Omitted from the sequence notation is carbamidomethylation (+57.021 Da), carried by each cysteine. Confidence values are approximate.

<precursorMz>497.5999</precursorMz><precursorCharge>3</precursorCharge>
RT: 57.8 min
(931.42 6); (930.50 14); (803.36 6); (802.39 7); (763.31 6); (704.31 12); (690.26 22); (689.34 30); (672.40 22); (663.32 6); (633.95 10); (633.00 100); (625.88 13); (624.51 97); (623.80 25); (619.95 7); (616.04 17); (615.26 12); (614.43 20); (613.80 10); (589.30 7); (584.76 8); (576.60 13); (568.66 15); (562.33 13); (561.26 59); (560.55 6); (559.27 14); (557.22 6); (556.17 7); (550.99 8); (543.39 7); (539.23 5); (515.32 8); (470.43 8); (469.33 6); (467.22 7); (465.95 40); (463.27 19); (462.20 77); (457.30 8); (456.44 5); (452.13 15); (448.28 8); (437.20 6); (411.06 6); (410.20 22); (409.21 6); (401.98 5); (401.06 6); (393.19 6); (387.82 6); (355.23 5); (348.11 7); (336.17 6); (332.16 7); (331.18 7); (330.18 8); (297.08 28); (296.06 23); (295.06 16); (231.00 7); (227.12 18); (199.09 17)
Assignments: y11(2+) (633.00); y4 (462.20); y5 (561.26); b8(2+) (465.95); y6 (689.34); y11-H2O(2+) (623.80); b12(2+) (672.40); y4 isotope (463.27); b2 (227.12); a2 (199.09); y10(2+) (568.66); b8 (930.50); y5 isotope (562.33); b9(2+) (515.32); y8-H2O(2+) (467.22); b7 (802.39); y6-H2O(2+) (336.17); b8 isotope (931.42); b3 (355.23)
Match: ILQKGDFQVGEKE, 0.99
PTMs: none
Calculated mass: 1489.7777 Da
Matched intensity: 48%
Bonds covered: 6 of 12
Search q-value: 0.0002
Protein: Ribosome maturation protein sdo1 (sdo1, O14179)
Observed mass: 1489.778 Da
Order not fixed by the main ion series: K4-F7, G10-K12

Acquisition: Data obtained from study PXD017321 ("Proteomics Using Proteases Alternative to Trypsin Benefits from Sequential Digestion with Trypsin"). The sample was prepared from Schizosaccharomyces pombe OY26. The sample: strain: oy26; material: whole cell lysate; extract: in-gel digest with GluC. Proteolysis was carried out with Glu-C. Peptides were fragmented with CID and the spectra were recorded on LTQ Orbitrap Elite. Fragments were measured at unit resolution, so match them within 0.5 m/z.